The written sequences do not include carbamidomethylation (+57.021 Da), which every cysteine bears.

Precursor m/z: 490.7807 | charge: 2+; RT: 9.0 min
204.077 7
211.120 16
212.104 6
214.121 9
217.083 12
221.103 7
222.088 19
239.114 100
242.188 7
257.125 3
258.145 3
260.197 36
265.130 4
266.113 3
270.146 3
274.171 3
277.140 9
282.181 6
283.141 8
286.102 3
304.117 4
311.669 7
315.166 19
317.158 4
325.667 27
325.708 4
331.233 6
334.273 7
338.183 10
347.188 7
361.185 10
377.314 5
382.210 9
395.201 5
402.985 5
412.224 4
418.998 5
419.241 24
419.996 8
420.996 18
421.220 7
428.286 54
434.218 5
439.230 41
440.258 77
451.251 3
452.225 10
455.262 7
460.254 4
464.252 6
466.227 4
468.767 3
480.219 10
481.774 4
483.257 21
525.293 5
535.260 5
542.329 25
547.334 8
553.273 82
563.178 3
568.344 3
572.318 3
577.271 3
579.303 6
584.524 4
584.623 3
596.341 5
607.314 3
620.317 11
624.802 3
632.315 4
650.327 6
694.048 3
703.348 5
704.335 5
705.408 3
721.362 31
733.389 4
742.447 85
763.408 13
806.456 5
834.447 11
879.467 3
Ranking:
1) THK(+72.02)NPALK - 75%
Measured neutral mass: 979.547 Da
Interpreted peaks: y2 260.20, y3 331.23, y4 428.29, y5 542.33, y6 742.45, y7^2+ 440.26, b2 239.11, b3 439.23, b4 553.27, b4^2+ 277.14, b5 650.33, b5^2+ 325.67, b6 721.36, b6^2+ 361.19, b7 834.45, y2-18 242.19, b2-18 221.10, b3-18 421.22, b4-18 535.26, b5-18 632.32, b6-18 703.35, b6-17 704.34, a2 211.12, a7 806.46, p-18^2+ 481.77, int. NP 212.10, int. PAL 282.18, int. NPA 283.14, int. K(+72.02)N 315.17, int. HK(+72.02) 338.18, int. HK(+72.02)N 452.23, int. K(+72.02)NPA 483.26

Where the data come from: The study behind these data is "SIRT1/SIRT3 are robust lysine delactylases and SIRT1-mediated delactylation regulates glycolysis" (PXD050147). The sample was sourced from Homo sapiens. Experimental condition: strain: HepG2; material: cells; health: hepatoblastoma; genotype: SIRT1 knockout; extract: lysine lactylation peptide enrichment (pan anti-Kla). Digestion: trypsin. Peptides were fragmented with HCD and the spectra were recorded on Q Exactive HF.